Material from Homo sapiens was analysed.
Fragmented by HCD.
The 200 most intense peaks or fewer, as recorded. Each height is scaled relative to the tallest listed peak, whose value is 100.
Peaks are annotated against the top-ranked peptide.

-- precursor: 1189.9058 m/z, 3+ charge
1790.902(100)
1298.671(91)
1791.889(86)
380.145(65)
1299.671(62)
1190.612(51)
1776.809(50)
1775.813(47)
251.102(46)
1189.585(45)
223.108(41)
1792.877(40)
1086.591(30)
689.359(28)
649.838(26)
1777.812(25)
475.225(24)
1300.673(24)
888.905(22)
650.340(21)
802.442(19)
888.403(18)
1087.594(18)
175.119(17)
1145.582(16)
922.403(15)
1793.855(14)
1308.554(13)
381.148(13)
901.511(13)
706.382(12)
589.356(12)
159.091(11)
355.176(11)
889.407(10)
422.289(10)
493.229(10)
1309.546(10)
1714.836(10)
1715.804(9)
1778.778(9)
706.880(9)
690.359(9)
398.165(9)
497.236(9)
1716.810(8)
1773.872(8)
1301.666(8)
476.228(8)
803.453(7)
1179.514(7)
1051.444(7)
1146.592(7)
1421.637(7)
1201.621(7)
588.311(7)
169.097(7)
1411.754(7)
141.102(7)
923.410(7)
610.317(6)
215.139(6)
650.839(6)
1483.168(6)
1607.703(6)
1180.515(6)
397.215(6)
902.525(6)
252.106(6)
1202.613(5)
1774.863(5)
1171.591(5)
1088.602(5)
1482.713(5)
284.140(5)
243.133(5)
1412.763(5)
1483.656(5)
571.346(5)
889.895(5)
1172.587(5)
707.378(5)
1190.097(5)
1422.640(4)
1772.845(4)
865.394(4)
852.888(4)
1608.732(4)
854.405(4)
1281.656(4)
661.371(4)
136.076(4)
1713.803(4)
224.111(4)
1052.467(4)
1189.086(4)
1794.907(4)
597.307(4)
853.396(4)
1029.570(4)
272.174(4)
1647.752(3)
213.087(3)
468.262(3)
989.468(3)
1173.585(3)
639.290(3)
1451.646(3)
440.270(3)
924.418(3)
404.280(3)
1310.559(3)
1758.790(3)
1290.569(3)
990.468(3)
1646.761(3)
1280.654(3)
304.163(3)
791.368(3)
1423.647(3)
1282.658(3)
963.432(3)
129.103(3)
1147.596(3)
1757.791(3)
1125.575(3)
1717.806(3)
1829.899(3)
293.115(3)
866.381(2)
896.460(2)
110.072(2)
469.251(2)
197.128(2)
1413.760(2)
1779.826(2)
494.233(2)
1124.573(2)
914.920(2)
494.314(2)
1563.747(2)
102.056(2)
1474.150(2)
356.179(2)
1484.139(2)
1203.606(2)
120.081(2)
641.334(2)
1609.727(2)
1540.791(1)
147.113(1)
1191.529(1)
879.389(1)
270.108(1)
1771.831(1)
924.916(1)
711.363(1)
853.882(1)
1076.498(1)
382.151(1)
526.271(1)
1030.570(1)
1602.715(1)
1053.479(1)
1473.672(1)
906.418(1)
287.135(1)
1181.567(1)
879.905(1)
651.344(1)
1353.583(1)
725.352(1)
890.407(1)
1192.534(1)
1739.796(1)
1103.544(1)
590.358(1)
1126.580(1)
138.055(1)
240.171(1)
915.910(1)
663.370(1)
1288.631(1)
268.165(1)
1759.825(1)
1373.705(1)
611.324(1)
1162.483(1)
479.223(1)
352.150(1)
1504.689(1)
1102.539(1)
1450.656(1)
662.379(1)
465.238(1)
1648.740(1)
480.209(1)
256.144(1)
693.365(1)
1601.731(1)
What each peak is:
y1+ +R	175.12
y2+ +E	304.16
y4+ +GN	475.23
y5+ +I	588.31
y6+ +T	689.36
y7+ +I	802.44
y8+ +V	901.51
y9+ +Q	1029.57
y10+ +G	1086.59
y11+ +D	1201.62
y12+ +P	1298.67
y12++	649.84
y13+ +L	1411.75
y13++	706.38
y14+ +E	1540.79
y16+ +SY	1790.90
y24++	1288.63
y2-NH3+	287.14
y12-H2O+	1280.65
y12-NH3+	1281.66
y16-NH3+	1773.87
b12-H2O+	1290.57
IT-H2O internal	197.13
PD internal	213.09
IT internal	215.14
SY-CO internal	223.11
EL internal	243.13
SY internal	251.10
PDG internal	270.11
YE internal	293.12
SYE internal	380.15
PDGQ internal	398.17
SYEL internal	493.23
PDGQV internal	497.24
PDGQVI internal	610.32
E immonium	102.06
F immonium	120.08
Y immonium	136.08
SY-CO internal 13C	224.11
SY internal 13C	252.11
SYE internal 13C	381.15
SYE internal 13C2	382.15
y4+ 13C	476.23
SYEL internal 13C	494.23
PDGQVI internal 13C	611.32
y12++ 13C	650.34
y12++ 13C2	650.84
y12++ 13C3	651.34
y6+ 13C	690.36
y13++ 13C	706.88
y13++ 13C2	707.38
y9+ 13C	1030.57
y10+ 13C	1087.59
y10+ 13C2	1088.60
y12-NH3+ 13C	1282.66
y12+ 13C	1299.67
y12+ 13C2	1300.67
y12+ 13C3	1301.67
y13+ 13C	1412.76
y13+ 13C2	1413.76
y16-NH3+ 13C	1774.86
Top candidate: FEQ[Deamidated]EMVRAAASSSPERSYELPDGQVITIGNER
Match confidence: 0.70
Other contenders: FEQEMVRAAASSSPERSYELPDGQVITIGNER as its M+1 isotope (prob. 0.20)
The extra dalton could be deamidation or an isotope peak.
Precursor neutral mass: 3566.696 Da